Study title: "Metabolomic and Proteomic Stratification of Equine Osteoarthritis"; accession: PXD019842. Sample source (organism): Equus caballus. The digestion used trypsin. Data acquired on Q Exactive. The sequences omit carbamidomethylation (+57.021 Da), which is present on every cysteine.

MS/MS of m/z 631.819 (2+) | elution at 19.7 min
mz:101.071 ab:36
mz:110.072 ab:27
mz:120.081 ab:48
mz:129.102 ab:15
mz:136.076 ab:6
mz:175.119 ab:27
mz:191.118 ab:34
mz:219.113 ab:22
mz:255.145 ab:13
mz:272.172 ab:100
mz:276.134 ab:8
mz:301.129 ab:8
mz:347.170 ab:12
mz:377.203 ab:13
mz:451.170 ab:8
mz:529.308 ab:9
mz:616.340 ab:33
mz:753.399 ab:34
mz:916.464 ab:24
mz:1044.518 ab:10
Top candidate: AFQYHSKEPR (99%)
Modified residues: none
Chemical formula: C57H83N17O16
Monoisotopic mass: 1261.6204 Da
Matched intensity: 95%
Bonds covered: 7 of 9
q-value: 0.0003
Source protein: Plasminogen (PLG, A0A9L0SQ87)
Position in protein: 130-139
Protein's organism: Equus caballus
Explained peaks: y1 = 175.12, y2 = 272.17, y4 = 529.31, y5 = 616.34, y6 = 753.40, y6^2 = 377.20, y7 = 916.46, y8 = 1044.52, b2 = 219.11, b3 = 347.17, y2-17 = 255.15, a2 = 191.12, internal FQ = 276.13, internal YH = 301.13, Imm-Q = 101.07, Imm-H = 110.07, Imm-F = 120.08, Imm-Y = 136.08